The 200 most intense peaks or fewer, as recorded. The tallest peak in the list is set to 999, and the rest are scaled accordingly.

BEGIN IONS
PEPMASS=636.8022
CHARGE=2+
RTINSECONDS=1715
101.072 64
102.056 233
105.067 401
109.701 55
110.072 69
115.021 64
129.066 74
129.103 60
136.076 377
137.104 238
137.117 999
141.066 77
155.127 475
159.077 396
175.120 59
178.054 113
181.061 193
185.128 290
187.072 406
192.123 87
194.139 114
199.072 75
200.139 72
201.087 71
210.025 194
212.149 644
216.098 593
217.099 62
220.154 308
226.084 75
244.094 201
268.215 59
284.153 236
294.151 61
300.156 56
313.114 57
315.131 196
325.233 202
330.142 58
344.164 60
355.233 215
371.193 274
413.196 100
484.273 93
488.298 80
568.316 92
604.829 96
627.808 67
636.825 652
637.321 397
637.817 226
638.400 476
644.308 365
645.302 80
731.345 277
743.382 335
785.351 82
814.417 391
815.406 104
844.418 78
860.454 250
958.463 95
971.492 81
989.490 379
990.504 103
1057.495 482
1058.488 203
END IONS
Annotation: 185.128 = y1+, 355.233 = y3+, 484.273 = y4+, 644.308 = y5+, 743.382 = y6+, 814.417 = y7+, 1057.495 = y9+, 216.098 = b2+, 330.142 = b3+, 199.072 = b2-NH3+, 313.114 = b3-NH3+, 300.156 = int EAV, 315.131 = int NEA, 101.072 = imm. Q, 102.056 = imm. E, 217.099 = b2+ iso1
Peptide: SQNEAVC[Carbamidomethyl]EGLR[Label:13C(6)15N(4)]
Assignment confidence: secure, 99%
Alternatives: n/a
Mods: carbamidomethylation on C7 and a heavy SILAC label on R11
Monoisotopic mass: 1271.5804 Da
Error: +7.4 ppm
Explained intensity: 25%
Backbone bonds with an ion: 8 of 10
Measured neutral mass: 1271.590 Da

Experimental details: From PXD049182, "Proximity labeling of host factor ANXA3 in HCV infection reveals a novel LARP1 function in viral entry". Experimental condition: organism: Homo sapiens; hepatitis C virus; strain: Huh7.5; material: cell lysate streptavidin pull-down; extract: biotinylated proteins, streptavidin enrichment, in-gel trypsin digest. Proteolytic enzyme: trypsin. Run on Q Exactive, fragmented with HCD.